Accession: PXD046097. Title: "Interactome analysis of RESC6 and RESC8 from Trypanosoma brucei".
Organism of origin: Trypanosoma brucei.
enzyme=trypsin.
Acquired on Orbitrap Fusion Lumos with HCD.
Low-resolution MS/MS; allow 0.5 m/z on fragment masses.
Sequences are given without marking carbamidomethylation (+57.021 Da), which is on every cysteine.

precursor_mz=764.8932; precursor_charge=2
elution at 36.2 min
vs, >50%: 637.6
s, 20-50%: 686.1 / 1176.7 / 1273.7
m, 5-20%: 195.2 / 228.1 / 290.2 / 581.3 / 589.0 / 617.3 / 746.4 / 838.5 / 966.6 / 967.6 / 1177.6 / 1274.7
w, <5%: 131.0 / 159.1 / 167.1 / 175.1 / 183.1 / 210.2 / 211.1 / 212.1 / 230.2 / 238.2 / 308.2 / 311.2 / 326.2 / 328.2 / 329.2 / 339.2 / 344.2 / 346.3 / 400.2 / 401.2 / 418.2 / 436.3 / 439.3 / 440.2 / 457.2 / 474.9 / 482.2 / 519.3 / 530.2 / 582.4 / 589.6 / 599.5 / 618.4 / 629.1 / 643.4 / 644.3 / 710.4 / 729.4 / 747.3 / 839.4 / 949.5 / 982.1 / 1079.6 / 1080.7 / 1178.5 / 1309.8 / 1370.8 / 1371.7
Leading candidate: GTPPPIQQEVGYSR
Estimated probability: 99%
Mods: none
Molecular formula: C67H105N19O22
Monoisotopic mass: 1527.7682 Da
Precursor error: +2.4 ppm
Share of listed intensity explained: 73%
Bond coverage: 10 of 13
Observed mass: 1527.772 Da
Annotation:
| m/z | ion |
|---|---|
| 159.1 | b2 |
| 175.1 | y1 |
| 228.1 | a3 |
| 238.2 | b3-18 |
| 482.2 | y4 |
| 581.3 | y5 |
| 582.4 | y5+i |
| 589.0 | y10^2 |
| 637.6 | y11^2 |
| 686.1 | y12^2 |
| 710.4 | y6 |
| 838.5 | y7 |
| 839.4 | y7+i |
| 949.5 | y8-17 |
| 966.6 | y8 |
| 967.6 | y8+i |
| 1079.6 | y9 |
| 1080.7 | y9+i |
| 1176.7 | y10 |
| 1177.6 | y10+i |
| 1273.7 | y11 |
| 1274.7 | y11+i |
| 1370.8 | y12 |
| 1371.7 | y12+i |